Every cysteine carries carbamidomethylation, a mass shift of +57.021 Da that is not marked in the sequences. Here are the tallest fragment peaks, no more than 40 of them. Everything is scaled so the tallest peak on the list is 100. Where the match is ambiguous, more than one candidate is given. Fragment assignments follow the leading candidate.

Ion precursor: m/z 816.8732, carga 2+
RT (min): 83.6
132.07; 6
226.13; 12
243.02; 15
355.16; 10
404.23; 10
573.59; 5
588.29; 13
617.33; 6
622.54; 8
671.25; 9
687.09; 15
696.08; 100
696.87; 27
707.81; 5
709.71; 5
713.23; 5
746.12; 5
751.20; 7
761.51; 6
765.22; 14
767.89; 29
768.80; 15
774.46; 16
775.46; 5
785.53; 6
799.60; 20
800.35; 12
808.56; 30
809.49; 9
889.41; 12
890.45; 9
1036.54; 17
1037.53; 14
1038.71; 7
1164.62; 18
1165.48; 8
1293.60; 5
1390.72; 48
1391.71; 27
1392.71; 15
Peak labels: 404.23 -> y3 | 588.29 -> y5 | 774.46 -> y6 | 889.41 -> y7 | 1036.54 -> y8 | 1164.62 -> y9 | 1293.60 -> y10 | 1390.72 -> y11 | 696.08 -> y11++ | 243.02 -> b2 | 687.09 -> y11-H2O++ | 226.13 -> b2-NH3 | 775.46 -> y6 isotope | 890.45 -> y7 isotope | 1037.53 -> y8 isotope | 1165.48 -> y9 isotope | 1391.71 -> y11 isotope
Rank 1: NQPEQFDWAINDR (0.99)
Formula: C71H101N21O24; Monoisotopic mass: 1631.7328 Da; Share of listed intensity explained: 57%; Backbone bonds with an ion: 8 of 12; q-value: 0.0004; Protein: ATPase family AAA domain-containing protein 3A (ATAD3A, Q9NVI7); Location: 454-466; Taxon: Homo sapiens; Measured neutral mass: 1631.732 Da; Residues the ladder does not order: N1-Q2, A9-I10, N11-R13

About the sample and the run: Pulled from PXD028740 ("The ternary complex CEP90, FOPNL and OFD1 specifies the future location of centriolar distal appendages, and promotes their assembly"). The sample material stems from Homo sapiens. The sample: strain: HEK293 Flp-In T-REx; material: centrosome-nucleus complexes; extract: streptavidin pull-down (BioID). Proteolysis was carried out with trypsin. Note that the data were acquired on Orbitrap Fusion with CID fragmentation. MS2 resolution: low (0.5 m/z tolerance).